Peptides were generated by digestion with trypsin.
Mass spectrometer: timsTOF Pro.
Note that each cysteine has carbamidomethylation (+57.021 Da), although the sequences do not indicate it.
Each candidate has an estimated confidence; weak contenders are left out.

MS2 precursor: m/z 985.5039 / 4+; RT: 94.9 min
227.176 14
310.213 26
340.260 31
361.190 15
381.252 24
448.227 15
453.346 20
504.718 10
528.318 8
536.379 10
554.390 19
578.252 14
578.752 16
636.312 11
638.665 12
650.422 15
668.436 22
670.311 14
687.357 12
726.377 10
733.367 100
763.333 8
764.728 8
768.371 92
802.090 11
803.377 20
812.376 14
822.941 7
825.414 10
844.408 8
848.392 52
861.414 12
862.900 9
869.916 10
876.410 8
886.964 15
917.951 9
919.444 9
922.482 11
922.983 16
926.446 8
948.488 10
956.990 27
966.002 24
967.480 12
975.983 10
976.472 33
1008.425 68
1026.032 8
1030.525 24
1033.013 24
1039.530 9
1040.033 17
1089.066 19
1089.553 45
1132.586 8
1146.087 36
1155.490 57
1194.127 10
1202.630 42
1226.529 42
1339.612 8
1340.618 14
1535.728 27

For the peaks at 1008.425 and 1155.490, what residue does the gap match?
The distance between the peaks is 147.065, which fits the residue mass of phenylalanine (F), 147.068.

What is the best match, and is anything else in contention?
LIIITNPNVDHQAVDEASFVNIPVIAFCDPSTCLR
Probability: 0.99

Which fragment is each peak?
733.367 y6
768.371 y13++
1008.425 y8
1155.490 y9
848.392 y7
1226.529 y10
1202.630 b22++
1146.087 b21++
340.260 b3
956.990 b18-H2O++
1535.728 y13
310.213 internal IPV
966.002 b18++
381.252 internal PVIA
1030.525 b19-H2O++
668.436 b6
453.346 b4
1089.066 b20++
554.390 b5
1040.033 b19++ iso1
922.983 b17++ iso1
578.752 y9++ iso1
886.964 b16++
361.190 internal FVN
650.422 b6-H2O
578.252 y9++
670.311 y11++
227.176 b2
636.312 y5
922.482 b17++
1194.127 b22-NH3++
536.379 b5-H2O
504.718 y8++
1039.530 b19++
1339.612 y11
528.318 internal PVIAF

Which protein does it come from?
Small ribosomal subunit protein uS2 (EDS130_LOCUS32739, A0A815GMU6, Adineta ricciae), residues 123 to 157; number of other genes with the same peptide: 2.

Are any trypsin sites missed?
None were missed.

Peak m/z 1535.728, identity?
The peak at m/z 1535.728 is the ion y13, which here means the last 13 residues (PVIAFCDPSTCLR), charge 1+.